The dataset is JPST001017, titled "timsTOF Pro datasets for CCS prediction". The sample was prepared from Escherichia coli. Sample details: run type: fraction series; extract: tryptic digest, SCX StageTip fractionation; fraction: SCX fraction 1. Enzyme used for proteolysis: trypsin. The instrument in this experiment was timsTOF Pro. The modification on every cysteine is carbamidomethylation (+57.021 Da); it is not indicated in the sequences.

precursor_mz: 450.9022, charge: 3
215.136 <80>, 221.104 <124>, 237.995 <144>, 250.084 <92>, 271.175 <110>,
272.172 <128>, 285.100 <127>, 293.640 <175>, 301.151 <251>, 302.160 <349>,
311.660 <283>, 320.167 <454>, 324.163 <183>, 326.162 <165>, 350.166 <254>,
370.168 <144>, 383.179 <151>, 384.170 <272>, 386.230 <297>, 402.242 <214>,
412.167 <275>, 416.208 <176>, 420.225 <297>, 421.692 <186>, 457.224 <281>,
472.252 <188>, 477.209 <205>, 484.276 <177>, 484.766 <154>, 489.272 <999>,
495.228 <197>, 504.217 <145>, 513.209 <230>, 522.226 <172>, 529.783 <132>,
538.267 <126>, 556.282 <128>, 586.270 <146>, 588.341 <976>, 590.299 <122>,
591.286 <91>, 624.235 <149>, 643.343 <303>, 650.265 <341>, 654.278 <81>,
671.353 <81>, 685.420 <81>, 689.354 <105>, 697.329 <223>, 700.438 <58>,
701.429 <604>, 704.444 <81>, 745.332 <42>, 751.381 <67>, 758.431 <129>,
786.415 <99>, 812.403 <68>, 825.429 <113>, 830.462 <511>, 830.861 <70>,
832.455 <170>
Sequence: HM(ox)VHELVSNLR, near certain
Mods: oxidation on M2
Error: -1.9 ppm
Matched intensity: 44%
Backbone bonds with an ion: 7 of 10
Organism: Escherichia coli
Neutral mass: 1349.685 Da
Order taken from the database: H1-M2, N9-R11
Fragment annotation: 402.242 y3 +NLR; 489.272 y4 +S; 588.341 y5 +V; 701.429 y6 +L; 830.462 y7 +E; 484.276 y8^2 +H; 285.100 b2 +HM(ox); 384.170 b3 +V; 650.265 b5 +HE; 271.175 y2-17; 472.252 y4-17; 320.167 b3-64; 457.224 b4-64; 586.270 b5-64; 745.332 b6-18; 513.209 M(ox)VHE internal